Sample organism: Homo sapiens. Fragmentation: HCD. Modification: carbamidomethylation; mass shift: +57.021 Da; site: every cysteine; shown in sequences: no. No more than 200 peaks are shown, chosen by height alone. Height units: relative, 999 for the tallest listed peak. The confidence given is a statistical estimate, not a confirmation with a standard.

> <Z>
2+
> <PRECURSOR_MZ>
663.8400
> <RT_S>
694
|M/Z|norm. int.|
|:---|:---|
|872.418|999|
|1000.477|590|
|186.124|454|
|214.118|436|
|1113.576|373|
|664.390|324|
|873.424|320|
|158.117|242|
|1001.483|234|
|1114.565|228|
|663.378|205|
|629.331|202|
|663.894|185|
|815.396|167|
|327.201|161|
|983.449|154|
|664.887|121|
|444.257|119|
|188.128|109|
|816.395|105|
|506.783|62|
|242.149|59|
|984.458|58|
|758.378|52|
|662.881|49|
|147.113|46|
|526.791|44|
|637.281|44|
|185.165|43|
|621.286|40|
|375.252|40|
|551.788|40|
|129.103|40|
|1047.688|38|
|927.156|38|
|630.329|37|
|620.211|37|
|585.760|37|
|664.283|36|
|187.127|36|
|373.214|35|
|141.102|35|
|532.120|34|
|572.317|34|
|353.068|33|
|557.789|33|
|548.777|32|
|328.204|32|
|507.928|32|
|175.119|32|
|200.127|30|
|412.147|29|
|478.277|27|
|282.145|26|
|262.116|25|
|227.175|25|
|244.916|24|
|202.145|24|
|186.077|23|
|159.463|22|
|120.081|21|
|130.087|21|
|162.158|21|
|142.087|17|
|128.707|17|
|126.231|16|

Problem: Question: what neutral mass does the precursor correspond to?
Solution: First m/z − 1.00728, then × 2: 1325.665 Da.

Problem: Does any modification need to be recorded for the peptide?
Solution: Negative.

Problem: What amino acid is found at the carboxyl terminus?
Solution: Arginine, written R.

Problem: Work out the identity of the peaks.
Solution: {"175.119": "y1", "373.214": "y3", "444.257": "y4", "572.317": "y5", "629.331": "y6", "758.378": "y7", "815.396": "y8", "872.418": "y9", "1000.477": "y10", "1113.576": "y11", "214.118": "b2", "327.201": "b3", "983.449": "y10-NH3", "548.777": "y11-NH3++", "186.124": "a2", "242.149": "internal LQ", "187.127": "a2 M+1", "328.204": "b3 M+1", "630.329": "y6 M+1", "816.395": "y8 M+1", "873.424": "y9 M+1", "984.458": "y10-NH3 M+1", "1001.483": "y10 M+1"}

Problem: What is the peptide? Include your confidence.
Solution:
#1 NVLQGGEGQAPTR	near certain

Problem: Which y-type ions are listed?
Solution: y1, y3, y4, y5, y6, y7, y8, y9, y10 and y11.

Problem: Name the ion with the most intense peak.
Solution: mz=872.418; ion=y9; description=the last 9 residues (GGEGQAPTR), charge 1+

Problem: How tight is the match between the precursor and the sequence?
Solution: The mass error is -2.5 ppm, as the calculated m/z is 663.8417.

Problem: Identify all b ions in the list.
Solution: b2 and b3.